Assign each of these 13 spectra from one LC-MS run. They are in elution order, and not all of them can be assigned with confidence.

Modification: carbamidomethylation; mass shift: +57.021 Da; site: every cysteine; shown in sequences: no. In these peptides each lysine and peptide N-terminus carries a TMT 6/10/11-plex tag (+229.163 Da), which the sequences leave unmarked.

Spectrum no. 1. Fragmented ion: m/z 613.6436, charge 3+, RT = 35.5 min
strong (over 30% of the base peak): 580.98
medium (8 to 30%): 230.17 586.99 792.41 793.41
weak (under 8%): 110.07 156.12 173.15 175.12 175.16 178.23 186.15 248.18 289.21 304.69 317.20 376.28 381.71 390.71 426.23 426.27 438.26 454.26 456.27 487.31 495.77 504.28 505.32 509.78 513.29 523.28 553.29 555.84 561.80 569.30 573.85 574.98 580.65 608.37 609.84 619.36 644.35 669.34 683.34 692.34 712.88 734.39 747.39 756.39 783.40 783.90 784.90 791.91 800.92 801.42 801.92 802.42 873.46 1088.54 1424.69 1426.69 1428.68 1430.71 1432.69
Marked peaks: 376.28 y1 +K, 505.32 y2 +E, 619.36 y3 +N, 734.39 y4 +D, 509.78 y7++ +GAR, 553.29 y8++ +S, 609.84 y9++ +L, 317.20 b1 +S, 454.26 b2 +H, 487.31 y2-H2O, 873.46 y5-NH3, 1088.54 y8-NH3, 644.35 y10-H3PO4++, 712.88 y11-H3PO4++, 523.28 b3-H3PO4, 390.71 b6-H3PO4++, 426.23 b7-H3PO4++, 504.28 b8-H3PO4++, 561.80 b9-H3PO4++, 683.34 b11-H3PO4++, 289.21 a1, 426.27 a2, 580.98 precursor-H3PO4+++, 110.07 immonium H, 230.17 cleaved tag
Ranking:
1. SHS(+79.97)LSGARDNEK (0.98)
PTMs: phosphorylation on S3; Calculated monoisotopic mass: 1837.9089 Da; Intensity explained: 55%; From protein: Transmembrane protein 184B (Tmem184b, Q8BG09); Organism: Mus musculus

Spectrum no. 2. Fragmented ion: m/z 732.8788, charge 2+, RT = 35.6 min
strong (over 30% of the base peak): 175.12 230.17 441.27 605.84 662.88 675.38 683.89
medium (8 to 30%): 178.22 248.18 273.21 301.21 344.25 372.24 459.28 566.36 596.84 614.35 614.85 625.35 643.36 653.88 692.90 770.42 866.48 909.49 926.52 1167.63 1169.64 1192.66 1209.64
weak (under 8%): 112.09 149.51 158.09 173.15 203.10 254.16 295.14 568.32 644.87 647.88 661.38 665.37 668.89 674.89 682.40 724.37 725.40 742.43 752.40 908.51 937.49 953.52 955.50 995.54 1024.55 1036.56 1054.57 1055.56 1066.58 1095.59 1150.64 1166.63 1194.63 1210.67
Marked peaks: 175.12 y1 +R, 742.43 y6, 926.52 y8 +PS, 301.21 b1 +A, 372.24 b2 +A, 158.09 y1-NH3, 725.40 y6-NH3, 908.51 y8-H2O, 909.49 y8-NH3, 995.54 y9-H3PO4, 1066.58 y10-H3PO4, 441.27 b3-H3PO4, 625.35 b5-H3PO4, 937.49 b8-H3PO4, 1036.56 b9-H3PO4, 1192.66 b10-H3PO4, 596.84 b10-H3PO4++, 273.21 a1, 344.25 a2, 683.89 precursor-H3PO4++, 724.37 precursor-NH3++, 568.32 internal PQSVR, 112.09 immonium R-NH3, 230.17 cleaved tag
Ranking:
1. AAS(+79.97)PSPQSVRR (0.90)
2. AASPS(+79.97)PQSVRR (0.05)
PTMs: phosphorylation on S3; Calculated monoisotopic mass: 1463.7449 Da; Intensity explained: 45%; From protein: Serine/arginine repetitive matrix protein 1 (Srrm1, Q52KI8); Organism: Mus musculus

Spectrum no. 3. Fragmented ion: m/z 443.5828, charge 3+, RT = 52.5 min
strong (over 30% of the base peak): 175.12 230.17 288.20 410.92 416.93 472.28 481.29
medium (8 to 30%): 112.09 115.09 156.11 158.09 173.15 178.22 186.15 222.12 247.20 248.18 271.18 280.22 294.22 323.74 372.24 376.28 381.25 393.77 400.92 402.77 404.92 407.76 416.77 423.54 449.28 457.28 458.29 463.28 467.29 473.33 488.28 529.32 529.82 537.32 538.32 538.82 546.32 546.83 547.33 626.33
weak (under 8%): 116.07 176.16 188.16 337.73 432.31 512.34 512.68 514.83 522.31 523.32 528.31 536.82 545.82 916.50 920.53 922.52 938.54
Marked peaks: 175.12 y1 +R, 288.20 y2 +L, 488.28 y4 +AE, 294.22 b1++ +K, 337.73 b2++ +S, 158.09 y1-NH3, 271.18 y2-NH3, 372.24 b3-H3PO4++, 407.76 b4-H3PO4++, 472.28 b5-H3PO4++, 410.92 precursor-H3PO4+++, 112.09 immonium R-NH3, 230.17 cleaved tag
Ranking:
1. KSS(+79.97)AELR (0.85)
2. SKS(+79.97)AEIR (0.10)
PTMs: phosphorylation on S3; Calculated monoisotopic mass: 1327.7267 Da; Intensity explained: 37%; From protein: Dual specificity mitogen-activated protein kinase kinase 5 (Map2k5, Q9WVS7); Organism: Mus musculus

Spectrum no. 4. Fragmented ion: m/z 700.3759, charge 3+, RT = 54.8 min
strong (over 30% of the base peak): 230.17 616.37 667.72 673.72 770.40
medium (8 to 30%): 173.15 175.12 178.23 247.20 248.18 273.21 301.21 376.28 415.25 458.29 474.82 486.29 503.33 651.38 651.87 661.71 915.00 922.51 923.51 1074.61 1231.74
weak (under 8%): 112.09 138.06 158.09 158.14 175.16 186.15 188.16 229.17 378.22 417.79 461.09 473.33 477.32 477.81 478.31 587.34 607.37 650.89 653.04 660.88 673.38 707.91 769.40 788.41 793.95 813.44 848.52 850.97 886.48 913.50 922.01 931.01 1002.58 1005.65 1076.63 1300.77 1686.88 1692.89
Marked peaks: 376.28 y1 +K, 477.32 y2 +T, 417.79 y3++ +K, 474.82 y4++ +N, 1005.65 y5 +G, 503.33 y5++, 1231.74 y7 +PE, 616.37 y7++, 301.21 b1 +A, 415.25 b2 +N, 486.29 b3 +A, 587.34 b4 +T, 607.37 y7-H2O++, 1300.77 y8-H3PO4, 650.89 y8-H3PO4++, 707.91 y9-H3PO4++, 793.95 y11-H3PO4++, 850.97 y12-H3PO4++, 770.40 b6-H3PO4, 813.44 b12-H3PO4++, 273.21 a1, 458.29 a3, 667.72 precursor-H3PO4+++, 230.17 cleaved tag
Ranking:
1. ANATNS(+79.97)PEGNKTK (0.99)
PTMs: phosphorylation on S6; Calculated monoisotopic mass: 2098.1028 Da; Intensity explained: 58%; From protein: Zinc finger protein 800 (Znf800, Q0VEE6); Organism: Mus musculus

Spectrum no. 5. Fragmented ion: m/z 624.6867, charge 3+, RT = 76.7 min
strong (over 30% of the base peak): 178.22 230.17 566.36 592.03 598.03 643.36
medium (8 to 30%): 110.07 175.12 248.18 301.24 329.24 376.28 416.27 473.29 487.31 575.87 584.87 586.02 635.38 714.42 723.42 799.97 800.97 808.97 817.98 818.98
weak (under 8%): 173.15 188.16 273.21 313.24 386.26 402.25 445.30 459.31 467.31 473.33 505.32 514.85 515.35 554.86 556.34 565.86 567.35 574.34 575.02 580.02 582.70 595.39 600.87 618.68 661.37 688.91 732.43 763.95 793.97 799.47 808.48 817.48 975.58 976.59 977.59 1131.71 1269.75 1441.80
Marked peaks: 376.28 y1 +K, 505.32 y2 +E, 467.31 y4++ +AK, 1131.71 y6 +PT, 566.36 y6++, 329.24 b1 +V, 416.27 b2 +S, 487.31 b3 +A, 574.34 b4 +S, 600.87 y7-H3PO4++, 723.42 y10-H3PO4++, 643.36 b5-H3PO4, 1269.75 b9-H3PO4, 635.38 b9-H3PO4++, 301.24 a1, 459.31 a3, 592.03 precursor-H3PO4+++, 618.68 precursor-H2O+++, 230.17 cleaved tag
Ranking:
1. VSASS(+79.97)PTAKEK (0.98)
PTMs: phosphorylation on S5; Calculated monoisotopic mass: 1871.0374 Da; Intensity explained: 45%; From protein: PHD finger protein 20 (Phf20, Q8BLG0); Organism: Mus musculus

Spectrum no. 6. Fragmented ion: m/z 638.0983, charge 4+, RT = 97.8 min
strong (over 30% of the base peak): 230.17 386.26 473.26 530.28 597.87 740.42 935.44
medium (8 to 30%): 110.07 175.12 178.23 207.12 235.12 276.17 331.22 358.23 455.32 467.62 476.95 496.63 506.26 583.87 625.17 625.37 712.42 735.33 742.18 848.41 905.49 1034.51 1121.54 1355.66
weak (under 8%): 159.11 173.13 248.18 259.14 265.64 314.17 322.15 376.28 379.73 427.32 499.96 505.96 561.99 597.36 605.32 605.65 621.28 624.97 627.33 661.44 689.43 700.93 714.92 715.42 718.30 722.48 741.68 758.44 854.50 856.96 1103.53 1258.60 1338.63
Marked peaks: 175.12 y1 +R, 276.17 y2 +T, 506.26 y4 +TE, 621.28 y5 +D, 735.33 y6 +N, 848.41 y7 +L, 935.44 y8 +S, 1034.51 y9 +V, 1121.54 y10 +S, 1258.60 y11 +H, 1355.66 y12 +P, 856.96 y13++ +K, 905.49 y14++ +P, 358.23 b1 +Q, 473.26 b2 +D, 530.28 b3 +G, 627.33 b4 +P, 740.42 b5 +L, 597.87 b7++ +PK, 714.92 b9++ +PH, 476.95 b9+++, 758.44 b10++ +S, 505.96 b10+++, 259.14 y2-NH3, 718.30 y6-NH3, 1103.53 y10-H2O, 1338.63 y12-NH3, 712.42 a5, 207.12 internal PH-CO, 235.12 internal PH, 322.15 internal PHS, 427.32 internal PK-CO, 455.32 internal PK, 689.43 internal PKPH, 110.07 immonium H, 230.17 cleaved tag, 715.42 b9++ isotope
Ranking:
1. QDGPLPKPHSVSLNDTETR (0.99)
PTMs: only the fixed ones; Calculated monoisotopic mass: 2548.3651 Da; Intensity explained: 77%; From protein: Vesicle-associated membrane protein-associated protein A (Vapa, Q9WV55); Organism: Mus musculus

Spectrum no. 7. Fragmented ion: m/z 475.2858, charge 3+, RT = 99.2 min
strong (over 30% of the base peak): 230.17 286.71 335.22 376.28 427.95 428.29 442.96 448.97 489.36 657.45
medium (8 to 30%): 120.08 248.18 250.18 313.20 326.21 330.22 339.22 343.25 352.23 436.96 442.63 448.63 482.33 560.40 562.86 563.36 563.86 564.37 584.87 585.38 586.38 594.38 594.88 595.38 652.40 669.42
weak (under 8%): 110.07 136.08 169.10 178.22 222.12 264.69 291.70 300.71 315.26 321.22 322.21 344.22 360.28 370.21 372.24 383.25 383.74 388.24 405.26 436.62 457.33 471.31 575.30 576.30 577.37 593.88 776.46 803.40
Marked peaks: 376.28 y1 +K, 489.36 y2 +L, 560.40 y3 +A, 657.45 y4 +P, 343.25 b1 +L, 250.18 b2++ +R, 300.71 b3++ +T, 482.33 b2-NH3, 291.70 b3-H2O++, 669.42 b4-H3PO4, 335.22 b4-H3PO4++, 383.74 b5-H3PO4++, 315.26 a1, 442.63 precursor-H3PO4+++, 230.17 cleaved tag
Ranking:
1. LRTS(+79.97)PALK (0.90)
2. LRT(+79.97)SPALK (0.10)
PTMs: phosphorylation on S4; Calculated monoisotopic mass: 1422.8365 Da; Intensity explained: 40%; From protein: Centrosomal protein of 170 kDa (Cep170, Q6A065); Organism: Mus musculus

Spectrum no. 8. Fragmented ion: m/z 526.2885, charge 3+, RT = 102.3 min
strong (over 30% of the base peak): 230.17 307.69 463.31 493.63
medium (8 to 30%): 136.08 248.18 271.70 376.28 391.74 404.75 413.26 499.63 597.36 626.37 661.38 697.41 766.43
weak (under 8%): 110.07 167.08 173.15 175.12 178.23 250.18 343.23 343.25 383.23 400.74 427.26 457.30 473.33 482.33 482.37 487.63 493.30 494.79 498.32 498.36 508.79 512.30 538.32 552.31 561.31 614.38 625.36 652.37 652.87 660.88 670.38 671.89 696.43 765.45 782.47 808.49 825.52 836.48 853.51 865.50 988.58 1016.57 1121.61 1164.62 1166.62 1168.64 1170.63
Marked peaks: 376.28 y1 +K, 463.31 y2 +S, 626.37 y3 +Y, 697.41 y4 +A, 343.25 b1 +L, 250.18 b2++ +R, 614.38 b3 +D, 307.69 b3++, 766.43 y5-H3PO4, 865.50 y6-H3PO4, 482.33 b2-NH3, 597.36 b3-NH3, 696.43 b4-NH3, 782.47 b5-H3PO4, 391.74 b5-H3PO4++, 853.51 b6-H3PO4, 427.26 b6-H3PO4++, 1016.57 b7-H3PO4, 508.79 b7-H3PO4++, 552.31 b8-H3PO4++, 493.63 precursor-H3PO4+++, 136.08 immonium Y, 230.17 cleaved tag
Ranking:
1. LRDVS(+79.97)AYSK (0.99)
PTMs: phosphorylation on S5; Calculated monoisotopic mass: 1575.8428 Da; Intensity explained: 61%; From protein: Plectin (Plec, Q9QXS1); Organism: Mus musculus

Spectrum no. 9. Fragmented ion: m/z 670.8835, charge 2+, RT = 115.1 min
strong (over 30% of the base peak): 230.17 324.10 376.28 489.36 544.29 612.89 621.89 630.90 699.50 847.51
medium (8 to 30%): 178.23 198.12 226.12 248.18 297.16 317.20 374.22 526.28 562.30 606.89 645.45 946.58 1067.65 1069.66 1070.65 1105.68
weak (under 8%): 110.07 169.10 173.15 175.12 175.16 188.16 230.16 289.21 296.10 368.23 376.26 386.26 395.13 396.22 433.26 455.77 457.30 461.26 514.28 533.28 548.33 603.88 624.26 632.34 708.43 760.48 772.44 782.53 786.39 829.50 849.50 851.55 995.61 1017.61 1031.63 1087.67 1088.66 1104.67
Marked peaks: 376.28 y1 +K, 489.36 y2 +L, 699.50 y4 +PI, 317.20 b1 +S, 374.22 b2 +G, 461.26 b3 +S, 782.53 y5-H3PO4, 544.29 b4-H3PO4, 624.26 b4-H2O, 289.21 a1, 433.26 a3, 621.89 precursor-H3PO4++, 230.17 cleaved tag
Ranking:
1. SGST(+79.97)PILK (0.99)
PTMs: phosphorylation on T4; Calculated monoisotopic mass: 1339.7518 Da; Intensity explained: 39%; From protein: Protein Niban 2 (Niban2, Q8R1F1); Organism: Mus musculus

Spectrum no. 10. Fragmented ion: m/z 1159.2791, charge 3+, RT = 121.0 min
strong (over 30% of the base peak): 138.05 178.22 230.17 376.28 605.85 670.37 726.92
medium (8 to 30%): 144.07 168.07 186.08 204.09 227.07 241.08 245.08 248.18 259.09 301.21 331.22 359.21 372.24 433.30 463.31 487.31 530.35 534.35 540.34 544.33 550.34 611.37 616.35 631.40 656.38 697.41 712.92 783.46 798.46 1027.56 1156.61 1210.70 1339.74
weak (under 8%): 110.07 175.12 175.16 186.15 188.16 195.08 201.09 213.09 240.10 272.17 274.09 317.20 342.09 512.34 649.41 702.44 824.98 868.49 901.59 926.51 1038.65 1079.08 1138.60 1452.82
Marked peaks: 376.28 y1 +K, 463.31 y2 +S, 550.34 y3 +S, 697.41 y4 +F, 798.46 y5 +T, 926.51 y6 +Q, 1027.56 y7 +T, 1156.61 y8 +E, 331.22 b1 +T, 544.33 b3 +VN, 901.59 b4 +K, 1038.65 b5 +H, 1210.70 b7 +GD, 605.85 b7++, 1339.74 b8 +E, 670.37 b8++, 1452.82 b9 +I, 726.92 b9++, 783.46 b10++ +I, 1079.08 b16++, 1138.60 y8-H2O, 824.98 b11-H2O++, 868.49 b12-H2O++, 110.07 immonium H, 230.17 cleaved tag
Ranking:
1. TVNKHGDEIITSTTSNYETQTFSSK (0.99)
PTMs: only the fixed ones; Calculated monoisotopic mass: 3474.8087 Da; Intensity explained: 49%; From protein: Pre-mRNA-processing-splicing factor 8 (Prpf8, Q99PV0); Organism: Mus musculus

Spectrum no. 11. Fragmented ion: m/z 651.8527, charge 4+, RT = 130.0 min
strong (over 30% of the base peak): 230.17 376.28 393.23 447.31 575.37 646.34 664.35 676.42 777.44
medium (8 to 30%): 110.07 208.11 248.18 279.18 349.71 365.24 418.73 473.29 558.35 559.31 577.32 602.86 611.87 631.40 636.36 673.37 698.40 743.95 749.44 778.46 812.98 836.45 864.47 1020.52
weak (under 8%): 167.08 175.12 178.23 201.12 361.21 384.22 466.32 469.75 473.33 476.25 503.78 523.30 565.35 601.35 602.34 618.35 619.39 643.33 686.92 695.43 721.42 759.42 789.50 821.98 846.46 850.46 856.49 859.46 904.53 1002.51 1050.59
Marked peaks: 376.28 y1 +K, 447.31 y2 +A, 575.37 y3 +Q, 676.42 y4 +T, 789.50 y5 +L, 904.53 y6 +D, 631.40 y7++ +K, 695.43 y8++ +Q, 743.95 y9++ +P, 393.23 b1 +Y, 577.32 b3 +PS, 664.35 b4 +S, 777.44 b5 +I, 864.47 b6 +S, 558.35 y3-NH3, 686.92 y8-NH3++, 778.46 y10-H3PO4++, 821.98 y11-H3PO4++, 559.31 b3-H2O, 646.34 b4-H2O, 759.42 b5-H2O, 846.46 b6-H2O, 1020.52 b8-H3PO4, 859.46 b12-H3PO4++, 365.24 a1, 636.36 a4, 749.44 a5, 201.12 internal SI, 473.29 internal KD, 601.35 internal QKD, 698.40 internal PQKD, 230.17 cleaved tag
Ranking:
1. YPSSISSS(+79.97)PQKDLTQAK (0.95)
PTMs: phosphorylation on S8; Calculated monoisotopic mass: 2603.3816 Da; Intensity explained: 72%

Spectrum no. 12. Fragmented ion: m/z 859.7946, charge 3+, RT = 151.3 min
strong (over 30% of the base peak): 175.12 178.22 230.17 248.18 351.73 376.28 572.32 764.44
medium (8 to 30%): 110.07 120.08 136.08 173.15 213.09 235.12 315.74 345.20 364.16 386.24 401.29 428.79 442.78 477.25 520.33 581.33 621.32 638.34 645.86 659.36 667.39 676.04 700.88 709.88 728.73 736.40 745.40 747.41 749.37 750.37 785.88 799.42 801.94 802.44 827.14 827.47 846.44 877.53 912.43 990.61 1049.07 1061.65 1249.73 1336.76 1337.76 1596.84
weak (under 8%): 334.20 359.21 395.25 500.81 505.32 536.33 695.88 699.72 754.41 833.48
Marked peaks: 175.12 y1 +R, 401.29 y3 +LI, 667.39 y5 +HE, 334.20 y5++, 764.44 y6 +P, 877.53 y7 +I, 990.61 y8 +I, 1061.65 y9 +A, 1249.73 y11 +ST, 1336.76 y12 +S, 351.73 b2++ +KD, 621.32 b7++, 747.41 y6-NH3, 386.24 b3-H3PO4++, 442.78 b4-H3PO4++, 572.32 b7-H3PO4++, 659.36 b9-H3PO4++, 709.88 b10-H3PO4++, 745.40 b11-H3PO4++, 801.94 b12-H3PO4++, 827.14 precursor-H3PO4+++, 235.12 internal PH, 364.16 internal PHE, 477.25 internal IPHE, 110.07 immonium H, 230.17 cleaved tag, 802.44 b12-H3PO4++ isotope, 827.47 precursor-H3PO4+++ isotope, 1337.76 y12 isotope
Ranking:
1. KDS(+79.97)LGSDSSTAIIPHELIR (0.95)
PTMs: phosphorylation on S3; Calculated monoisotopic mass: 2576.3617 Da; Intensity explained: 56%; From protein: Suppressor of fused homolog (Sufu, Q9Z0P7); Organism: Mus musculus

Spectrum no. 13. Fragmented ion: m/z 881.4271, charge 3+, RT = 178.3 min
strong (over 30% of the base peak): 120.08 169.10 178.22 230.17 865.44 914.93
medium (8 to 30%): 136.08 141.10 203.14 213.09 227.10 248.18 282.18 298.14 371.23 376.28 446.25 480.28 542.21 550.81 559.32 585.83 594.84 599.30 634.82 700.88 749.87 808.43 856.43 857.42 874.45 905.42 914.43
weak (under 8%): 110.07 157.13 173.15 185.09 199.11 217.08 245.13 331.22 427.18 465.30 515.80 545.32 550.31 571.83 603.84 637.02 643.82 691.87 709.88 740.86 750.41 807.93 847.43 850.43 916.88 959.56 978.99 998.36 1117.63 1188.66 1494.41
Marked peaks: 203.14 y2 +LA, 371.23 y4 +PA, 331.22 b1 +T, 446.25 b2 +D, 643.82 b8++, 749.87 b10++ +PD, 914.43 b13++ +VDD, 959.56 b5-H3PO4, 480.28 b5-H3PO4++, 515.80 b6-H3PO4++, 1117.63 b7-H3PO4, 559.32 b7-H3PO4++, 599.30 b7-H2O++, 1188.66 b8-H3PO4, 594.84 b8-H3PO4++, 634.82 b8-H2O++, 700.88 b10-H3PO4++, 740.86 b10-H2O++, 750.41 b11-H3PO4++, 807.93 b12-H3PO4++, 865.44 b13-H3PO4++, 905.42 b13-H2O++, 282.18 internal PAL, 298.14 internal PEA, 427.18 internal PDVD, 542.21 internal PDVDD, 120.08 immonium F, 230.17 cleaved tag, 808.43 b12-H3PO4++ isotope, 914.93 b13++ isotope
Ranking:
1. TDKSS(+79.97)ASAPDVDDPEAFPALA (0.55)
2. TDKS(+79.97)SASAPDVDDPEAFPALA (0.40)
From protein: SERPINE1 mRNA-binding protein 1 (Serbp1, Q9CY58); Organism: Mus musculus

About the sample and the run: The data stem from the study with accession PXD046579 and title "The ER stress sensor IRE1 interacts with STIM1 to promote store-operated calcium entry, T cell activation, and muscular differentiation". Sample source (organism): Mus musculus. Sample details: strain: mouse embryonic fibroblasts; material: cells; medium: 25 mM glucose medium; extract: Fe-NTA phosphopeptide enrichment; mixed genotypes: IRE1 knockout and IRE1 knockout with IRE1-HA re-expression. Protein digestion was performed with trypsin. Measured on Orbitrap Fusion Lumos (HCD).